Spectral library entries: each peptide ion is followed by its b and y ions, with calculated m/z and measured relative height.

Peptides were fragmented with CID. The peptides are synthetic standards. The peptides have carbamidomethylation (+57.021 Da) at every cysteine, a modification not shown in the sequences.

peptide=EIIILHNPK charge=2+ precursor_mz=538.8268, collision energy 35
243.134 33 b(2)
244.166 14 y(2)
304.679 2 y(5)++
356.218 26 b(3)
358.208 45 y(3)
361.221 14 y(6)++
417.763 100 y(7)++
469.302 25 b(4)
474.305 13 y(8)++
495.267 68 y(4)
582.386 9 b(5)
608.352 91 y(5)
719.445 31 b(6)
721.436 88 y(6)
833.488 16 b(7)
834.520 67 y(7)
930.541 1 b(8)

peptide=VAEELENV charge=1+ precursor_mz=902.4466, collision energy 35
300.155 3 b(3)
361.172 2 y(3)
429.198 9 b(4)
474.256 9 y(4)
542.282 41 b(5)
603.298 8 y(5)
671.325 100 b(6)
732.341 19 y(6)
785.368 92 b(7)
803.378 9 y(7)

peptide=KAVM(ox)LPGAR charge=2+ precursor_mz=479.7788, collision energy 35
175.119 11 y(1)
200.139 7 b(2)
299.208 11 b(3)
303.178 4 y(3)
330.679 2 y(6)++
380.213 9 y(7)++
400.230 74 y(4)
415.731 4 y(8)++
446.243 9 b(4)
513.314 41 y(5)
559.327 20 b(5)
656.380 4 b(6)
660.350 52 y(6)
713.401 2 b(7)
759.418 65 y(7)
784.439 9 b(8)
830.455 100 y(8)

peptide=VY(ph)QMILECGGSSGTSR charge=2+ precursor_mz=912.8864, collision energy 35
343.105 7 b(2)
420.220 5 y(4)
471.164 18 b(3)
499.204 1 y(10)++
507.252 9 y(5)
594.284 7 y(6)
602.204 23 b(4)
612.288 1 y(12)++
651.306 8 y(7)
677.808 2 y(13)++
708.327 21 y(8)
715.288 45 b(5)
741.837 6 y(14)++
828.373 29 b(6)
863.352 18 y(15)++
868.358 48 y(9)
957.415 21 b(7)
997.400 58 y(10)
1110.484 100 y(11)
1117.446 10 b(8)
1174.467 7 b(9)
1223.568 20 y(12)
1231.489 7 b(10)
1318.521 5 b(11)
1354.609 11 y(13)
1405.553 3 b(12)
1462.574 1 b(13)
1482.667 6 y(14)
1563.622 1 b(14)
1650.654 2 b(15)

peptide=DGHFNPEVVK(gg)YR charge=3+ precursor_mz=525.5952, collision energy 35
175.119 3 y(1)
290.664 7 y(3)++
310.115 3 b(3)
334.643 15 b(6)++
338.182 63 y(2)
340.198 51 y(4)++
389.732 36 y(5)++
399.164 59 b(7)++
448.698 81 b(8)++
454.253 1 y(6)++
457.183 4 b(4)
498.233 25 b(9)++
502.780 17 y(7)++
559.801 2 y(8)++
571.226 36 b(5)
580.320 79 y(3)
619.302 21 b(10)++
633.336 4 y(9)++
668.279 4 b(6)
679.389 100 y(4)
700.833 5 b(11)++
701.865 1 y(10)++
730.376 6 y(11)++
778.457 54 y(5)
797.321 53 b(7)
896.390 39 b(8)
907.500 2 y(6)
995.458 16 b(9)

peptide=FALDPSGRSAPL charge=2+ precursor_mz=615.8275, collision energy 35
219.113 13 b(2)
229.155 36 y(2)
300.192 4 y(3)
332.197 7 b(3)
387.224 8 y(4)
392.719 23 y(8)++
422.719 1 b(8)++
447.224 45 b(4)
450.233 5 y(9)++
466.235 3 b(9)++
501.754 10 b(10)++
506.775 16 y(10)++
542.293 6 y(11)++
543.325 3 y(5)
544.277 9 b(5)
550.280 48 b(11)++
600.346 6 y(6)
631.309 2 b(6)
687.378 6 y(7)
688.330 4 b(7)
784.431 100 y(8)
844.431 10 b(8)
899.458 30 y(9)
931.463 4 b(9)
1002.500 83 b(10)
1012.542 11 y(10)
1083.579 3 y(11)
1099.553 3 b(11)

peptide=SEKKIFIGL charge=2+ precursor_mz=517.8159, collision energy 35
189.123 31 y(2)
217.082 19 b(2)
302.207 9 y(3)
345.177 3 b(3)
367.216 3 b(6)++
409.779 100 y(7)++
423.758 33 b(7)++
449.276 8 y(4)
452.269 19 b(8)++
473.272 8 b(4)
474.300 6 y(8)++
562.360 3 y(5)
586.356 21 b(5)
690.455 27 y(6)
733.424 20 b(6)
818.550 39 y(7)
846.508 28 b(7)
903.530 7 b(8)

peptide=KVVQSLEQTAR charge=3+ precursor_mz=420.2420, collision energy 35
175.119 7 y(1)
228.171 5 b(2)
238.135 16 y(4)++
246.156 16 y(2)
271.668 4 b(5)++
302.656 20 y(5)++
327.239 13 b(3)
328.211 59 b(6)++
347.204 28 y(3)
359.198 12 y(6)++
392.732 100 b(7)++
402.714 42 y(7)++
455.298 12 b(4)
456.761 22 b(8)++
466.743 8 y(8)++
475.262 59 y(4)
507.285 20 b(9)++
516.278 4 y(9)++
542.330 24 b(5)
565.812 3 y(10)++
604.305 53 y(5)
655.414 19 b(6)
784.456 8 b(7)

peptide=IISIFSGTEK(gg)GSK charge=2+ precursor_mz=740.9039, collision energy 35
227.175 5 b(2)
291.166 9 y(3)
314.207 10 b(3)
382.201 3 y(6)++
410.712 1 y(7)++
427.292 5 b(4)
454.228 1 y(8)++
527.762 28 y(9)++
533.304 21 y(4)
574.360 6 b(5)
584.304 12 y(10)++
595.824 1 b(10)++
624.335 1 b(11)++
627.820 100 y(11)++
661.392 6 b(6)
662.347 15 y(5)
667.851 3 b(12)++
684.362 21 y(12)++
718.413 15 b(7)
763.394 18 y(6)
819.461 2 b(8)
820.416 62 y(7)
907.448 85 y(8)
948.504 7 b(9)
1054.516 91 y(9)
1167.600 12 y(10)
1190.642 11 b(10)
1247.663 2 b(11)
1254.632 38 y(11)
1334.695 5 b(12)

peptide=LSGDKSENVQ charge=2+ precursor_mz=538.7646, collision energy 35
201.123 6 b(2)
246.145 5 y(2)
360.188 4 y(3)
373.172 4 b(4)
410.196 2 y(7)++
416.196 2 b(8)++
438.707 5 y(8)++
465.730 12 b(9)++
482.223 14 y(9)++
489.230 5 y(4)
501.267 8 b(5)
576.262 7 y(5)
588.299 2 b(6)
704.357 4 y(6)
717.341 9 b(7)
819.384 4 y(7)
831.384 14 b(8)
876.406 23 y(8)
930.453 100 b(9)
963.438 6 y(9)

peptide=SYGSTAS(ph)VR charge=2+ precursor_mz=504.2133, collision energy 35
175.119 6 y(1)
251.103 32 b(2)
274.187 5 y(2)
308.124 9 b(3)
379.166 2 y(7)++
395.156 11 b(4)
441.186 13 y(3)
460.697 10 y(8)++
496.204 55 b(5)
512.223 4 y(4)
567.241 3 b(6)
613.271 17 y(5)
700.303 10 y(6)
734.239 1 b(7)
757.324 100 y(7)
833.308 2 b(8)

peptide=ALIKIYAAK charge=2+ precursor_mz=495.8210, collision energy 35
147.113 5 y(1)
185.128 18 b(2)
218.150 5 y(2)
283.171 1 y(5)++
289.187 6 y(3)
298.213 7 b(3)
347.218 6 y(6)++
351.731 2 b(6)++
387.250 4 b(7)++
403.760 100 y(7)++
422.768 4 b(8)++
426.307 6 b(4)
452.250 27 y(4)
460.302 25 y(8)++
539.392 10 b(5)
565.334 62 y(5)
693.429 74 y(6)
702.455 8 b(6)
773.492 15 b(7)
806.513 56 y(7)
844.529 31 b(8)

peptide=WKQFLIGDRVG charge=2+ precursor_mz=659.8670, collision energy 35
252.132 1 y(5)++
315.182 20 b(2)
331.209 14 y(3)
443.240 27 b(3)
446.236 8 y(4)
494.766 2 b(8)++
502.780 2 y(9)++
503.257 61 y(5)
566.827 24 y(10)++
572.817 17 b(9)++
590.309 9 b(4)
616.341 46 y(6)
622.351 28 b(10)++
703.393 16 b(5)
729.425 34 y(7)
816.477 33 b(6)
873.498 4 b(7)
876.494 63 y(8)
988.525 20 b(8)
1004.552 100 y(9)
1132.647 2 y(10)
1144.626 2 b(9)

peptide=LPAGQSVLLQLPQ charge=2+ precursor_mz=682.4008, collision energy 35
244.129 59 y(2)
357.213 27 y(3)
467.261 2 b(5)
485.272 13 y(4)
554.293 3 b(6)
598.356 11 y(5)
653.362 17 b(7)
711.440 13 y(6)
766.446 12 b(8)
879.530 17 b(9)
897.540 1 y(8)
1007.588 27 b(10)
1082.620 2 y(10)
1120.672 100 b(11)